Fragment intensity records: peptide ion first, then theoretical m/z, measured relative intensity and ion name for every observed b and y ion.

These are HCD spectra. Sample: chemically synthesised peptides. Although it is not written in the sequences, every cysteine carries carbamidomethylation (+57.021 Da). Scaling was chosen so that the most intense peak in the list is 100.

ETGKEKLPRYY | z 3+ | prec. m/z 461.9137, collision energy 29
(182.081 6) (y1)
(231.098 2) (b2)
(299.653 18) (y4^2)
(345.145 1) (y2)
(356.195 4) (y5^2)
(393.721 1) (b7^2)
(416.214 1) (b4)
(420.242 1) (y6^2)
(484.764 1) (y7^2)
(501.246 3) (y3)
(520.298 1) (b9^2)
(545.257 1) (b5)
(548.811 2) (y8^2)
(577.322 18) (y9^2)
(598.298 100) (y4)
(601.830 5) (b10^2)
(627.846 10) (y10^2)
(673.352 1) (b6)
(711.382 8) (y5)
(786.436 1) (b7)
(839.477 2) (y6)
(968.520 2) (y7)

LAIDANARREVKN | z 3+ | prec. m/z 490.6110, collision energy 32
(133.061 5) (y1)
(185.128 15) (b2)
(261.156 1) (y2)
(298.213 1) (b3)
(436.757 1) (y7^2)
(491.283 1) (b9^2)
(493.778 1) (y8^2)
(529.297 25) (y9^2)
(555.804 1) (b10^2)
(586.810 29) (y10^2)
(598.320 1) (b6)
(605.339 1) (b11^2)
(643.352 100) (y11^2)
(645.368 1) (y5)
(669.386 2) (b12^2)
(678.871 94) (y12^2)

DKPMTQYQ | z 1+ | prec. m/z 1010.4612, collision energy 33
(147.076 15) (y1)
(244.129 11) (b2)
(310.140 64) (y2)
(341.182 4) (b3)
(438.198 12) (y3)
(472.222 9) (b4)
(539.246 15) (y4)
(573.270 17) (b5)
(670.286 5) (y5)
(701.329 18) (b6)
(767.339 100) (y6)
(864.392 17) (b7)
(895.434 11) (y7)

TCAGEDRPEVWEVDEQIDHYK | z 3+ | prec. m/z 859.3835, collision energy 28
(147.113 13) (y1)
(262.086 32) (b2)
(333.123 12) (b3)
(447.235 10) (y3)
(508.709 12) (b9^2)
(558.243 11) (b10^2)
(562.262 12) (y4)
(675.346 11) (y5)
(715.804 32) (b12^2)
(803.405 11) (y6)
(951.402 10) (b16^2)
(1047.474 26) (y8)
(1094.003 13) (y17^2)
(1115.479 28) (b10)
(1122.514 48) (y18^2)
(1146.543 24) (y9)
(1158.032 100) (y19^2)
(1301.558 19) (b11)
(1430.600 14) (b12)

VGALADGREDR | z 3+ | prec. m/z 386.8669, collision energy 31
(157.097 10) (b2)
(175.119 34) (y1)
(290.146 7) (y2)
(316.659 35) (y5^2)
(374.173 3) (y6^2)
(409.691 8) (y7^2)
(466.233 15) (y8^2)
(501.752 20) (y9^2)
(530.263 100) (y10^2)

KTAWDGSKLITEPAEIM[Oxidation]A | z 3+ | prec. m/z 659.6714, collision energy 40
(230.150 10) (b2)
(237.090 100) (y2)
(301.187 9) (b3)
(350.174 10) (y3)
(487.266 10) (b4)
(494.267 15) (b9^2)
(550.809 4) (b10^2)
(601.332 5) (b11^2)
(602.293 28) (b5)
(647.307 3) (y6)
(659.315 7) (b6)
(665.854 18) (b12^2)
(714.380 7) (b13^2)
(746.347 17) (b7)
(749.899 6) (b14^2)
(814.420 8) (b15^2)
(874.432 18) (y16^2)
(874.442 18) (b8)
(987.526 10) (b9)
(1100.610 12) (b10)
(1201.658 3) (b11)
(1330.700 8) (b12)

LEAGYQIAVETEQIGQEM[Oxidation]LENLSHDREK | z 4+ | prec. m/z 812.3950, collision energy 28
(147.113 4) (y1)
(243.134 30) (b2)
(314.171 9) (b3)
(371.193 8) (b4)
(534.256 8) (b5)
(605.628 4) (y15^3)
(662.314 18) (b6)
(758.857 7) (y12^2)
(771.374 8) (y6)
(775.398 28) (b7)
(822.886 6) (y13^2)
(846.436 19) (b8)
(851.397 100) (y14^2)
(907.939 35) (y15^2)
(945.504 13) (b9)
(971.968 22) (y16^2)
(998.501 5) (y8)
(1074.547 7) (b10)
(1087.013 19) (y18^2)
(1151.534 17) (y19^2)
(1201.069 8) (y20^2)
(1236.587 13) (y21^2)

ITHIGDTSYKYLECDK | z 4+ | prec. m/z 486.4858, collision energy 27
(147.113 9) (y1)
(215.139 2) (b2)
(261.655 1) (b5^2)
(262.140 3) (y2)
(319.169 5) (b6^2)
(352.198 15) (b3)
(369.693 2) (b7^2)
(373.511 1) (y8^3)
(402.522 1) (y9^3)
(413.209 1) (b8^2)
(414.184 2) (y6^2)
(422.170 11) (y3)
(436.204 1) (y10^3)
(465.282 3) (b4)
(478.231 12) (y7^2)
(522.303 2) (b5)
(531.248 1) (y13^3)
(551.213 13) (y4)
(558.788 1) (b10^2)
(559.763 15) (y8^2)
(561.268 1) (b14^3)
(576.935 13) (y14^3)
(599.610 2) (b15^3)
(603.279 28) (y9^2)
(610.617 100) (y15^3)
(637.330 10) (b6)
(640.320 5) (b11^2)
(653.803 18) (y10^2)
(664.297 14) (y5)
(696.862 1) (b12^2)
(711.316 4) (y11^2)
(738.378 4) (b7)
(739.827 21) (y12^2)
(761.383 1) (b13^2)
(796.369 28) (y13^2)
(825.410 1) (b8)
(827.360 24) (y6)
(955.455 4) (y7)
(988.473 1) (b9)

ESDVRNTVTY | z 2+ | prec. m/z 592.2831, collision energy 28
(182.081 49) (y1)
(217.082 3) (b2)
(283.129 100) (y2)
(332.109 2) (b3)
(382.197 1) (y3)
(401.688 8) (b7^2)
(451.222 3) (b8^2)
(501.746 11) (b9^2)
(587.278 2) (b5)
(701.321 2) (b6)
(753.389 5) (y6)
(802.369 21) (b7)
(852.457 3) (y7)
(901.437 80) (b8)
(967.484 8) (y8)
(1002.485 24) (b9)
(1054.516 1) (y9)